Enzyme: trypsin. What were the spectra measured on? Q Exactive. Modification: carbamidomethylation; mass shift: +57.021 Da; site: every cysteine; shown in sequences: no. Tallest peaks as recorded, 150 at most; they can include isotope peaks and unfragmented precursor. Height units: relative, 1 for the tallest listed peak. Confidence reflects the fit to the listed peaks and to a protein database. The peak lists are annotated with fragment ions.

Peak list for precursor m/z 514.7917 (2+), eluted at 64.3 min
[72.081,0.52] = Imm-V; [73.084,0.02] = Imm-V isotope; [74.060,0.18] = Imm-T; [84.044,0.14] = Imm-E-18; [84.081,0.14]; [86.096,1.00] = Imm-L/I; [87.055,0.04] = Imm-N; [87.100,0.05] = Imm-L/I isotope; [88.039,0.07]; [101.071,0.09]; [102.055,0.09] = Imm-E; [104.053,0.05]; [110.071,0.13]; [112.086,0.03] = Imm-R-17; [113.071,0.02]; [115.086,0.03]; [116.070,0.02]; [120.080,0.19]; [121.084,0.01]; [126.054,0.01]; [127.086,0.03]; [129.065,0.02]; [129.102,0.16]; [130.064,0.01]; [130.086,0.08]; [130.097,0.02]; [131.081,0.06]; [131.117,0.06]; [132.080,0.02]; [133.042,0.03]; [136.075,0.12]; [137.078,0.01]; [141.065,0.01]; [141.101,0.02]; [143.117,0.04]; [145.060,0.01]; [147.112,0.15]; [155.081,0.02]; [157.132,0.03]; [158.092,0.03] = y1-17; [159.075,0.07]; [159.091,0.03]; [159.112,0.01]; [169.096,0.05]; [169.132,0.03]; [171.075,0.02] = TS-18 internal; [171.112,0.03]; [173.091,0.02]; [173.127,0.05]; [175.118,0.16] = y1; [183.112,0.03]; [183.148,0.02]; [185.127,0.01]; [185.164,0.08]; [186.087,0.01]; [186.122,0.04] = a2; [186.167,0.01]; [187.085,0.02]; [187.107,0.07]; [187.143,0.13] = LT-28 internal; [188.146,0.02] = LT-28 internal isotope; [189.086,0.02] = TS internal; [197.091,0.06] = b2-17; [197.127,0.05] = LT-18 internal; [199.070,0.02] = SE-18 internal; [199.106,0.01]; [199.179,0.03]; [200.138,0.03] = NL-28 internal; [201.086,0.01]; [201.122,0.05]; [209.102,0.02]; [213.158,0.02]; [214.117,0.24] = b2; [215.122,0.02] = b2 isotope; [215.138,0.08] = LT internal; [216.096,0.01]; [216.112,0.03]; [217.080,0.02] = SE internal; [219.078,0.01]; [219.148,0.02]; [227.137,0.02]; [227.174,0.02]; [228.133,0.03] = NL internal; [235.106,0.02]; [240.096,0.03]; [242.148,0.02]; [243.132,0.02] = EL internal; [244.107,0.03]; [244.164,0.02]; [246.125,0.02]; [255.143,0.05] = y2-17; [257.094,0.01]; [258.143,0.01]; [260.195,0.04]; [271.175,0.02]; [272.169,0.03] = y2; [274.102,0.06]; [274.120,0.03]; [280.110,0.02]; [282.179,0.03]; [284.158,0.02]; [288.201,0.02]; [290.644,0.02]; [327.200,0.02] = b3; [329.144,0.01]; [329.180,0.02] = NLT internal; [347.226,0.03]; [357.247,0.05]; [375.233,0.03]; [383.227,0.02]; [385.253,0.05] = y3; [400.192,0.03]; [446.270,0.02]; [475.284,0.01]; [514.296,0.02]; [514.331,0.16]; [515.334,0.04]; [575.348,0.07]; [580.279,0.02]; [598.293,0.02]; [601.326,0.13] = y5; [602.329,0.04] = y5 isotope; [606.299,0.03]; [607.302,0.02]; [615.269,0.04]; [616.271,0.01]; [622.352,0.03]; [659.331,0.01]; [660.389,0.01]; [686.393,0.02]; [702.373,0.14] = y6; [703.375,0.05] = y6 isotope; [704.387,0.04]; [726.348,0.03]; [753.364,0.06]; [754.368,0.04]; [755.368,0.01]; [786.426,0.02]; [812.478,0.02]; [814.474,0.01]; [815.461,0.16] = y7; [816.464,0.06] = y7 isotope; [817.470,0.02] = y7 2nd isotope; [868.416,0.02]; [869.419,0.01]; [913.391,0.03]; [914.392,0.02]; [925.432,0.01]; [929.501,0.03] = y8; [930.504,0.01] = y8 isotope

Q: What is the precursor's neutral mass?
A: M = (m/z − 1.00728) × 2 = 1027.569 Da.

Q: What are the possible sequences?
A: {"VNLTSELPR": 0.99}
Probably co-isolated: ICFCTGIR/2 at m/z 513.75, with b2 274.120, y2 288.201, y4 446.270, y5 606.299, y6 753.364, y7 913.391